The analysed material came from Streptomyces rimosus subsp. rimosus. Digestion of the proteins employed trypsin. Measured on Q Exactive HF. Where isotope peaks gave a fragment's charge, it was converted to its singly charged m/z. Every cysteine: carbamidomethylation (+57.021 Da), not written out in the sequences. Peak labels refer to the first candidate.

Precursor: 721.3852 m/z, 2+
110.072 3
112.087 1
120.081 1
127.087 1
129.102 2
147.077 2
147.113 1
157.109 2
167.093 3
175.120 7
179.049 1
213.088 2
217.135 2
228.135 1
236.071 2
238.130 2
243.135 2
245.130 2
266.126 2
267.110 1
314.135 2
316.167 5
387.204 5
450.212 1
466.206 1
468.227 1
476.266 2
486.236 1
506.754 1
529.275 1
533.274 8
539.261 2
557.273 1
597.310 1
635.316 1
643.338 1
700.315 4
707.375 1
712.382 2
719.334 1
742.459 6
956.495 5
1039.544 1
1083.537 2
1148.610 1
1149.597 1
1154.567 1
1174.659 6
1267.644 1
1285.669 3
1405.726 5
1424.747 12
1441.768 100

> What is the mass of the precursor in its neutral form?
It is 1440.756 Da, since (m/z − 1.00728) × 2 gives that value.

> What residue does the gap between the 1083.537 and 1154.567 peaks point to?
Measured gap 71.030 versus residue mass 71.037: a match to alanine (A).

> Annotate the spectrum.
175.120 y1; 742.459 y7; 1148.610 y11; 1285.669 y12; 643.338 y12^2+; 700.315 b6; 450.212 b8^2+; 506.754 b9^2+; 1083.537 b10; 1154.567 b11; 157.109 y1-H2O; 712.382 parent-H2O^2+; 1441.768 parent; 110.072 H immonium; 112.087 R-NH3 immonium; 120.081 F immonium

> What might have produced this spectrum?
RHGFSDAQIAAIR
ID confidence: very high
Other contenders: n/a

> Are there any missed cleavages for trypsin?
Missed sites: 1, after R1.

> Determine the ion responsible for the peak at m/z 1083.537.
The m/z 1083.537 peak is b10, meaning the first 10 residues (RHGFSDAQIA), charge 1+.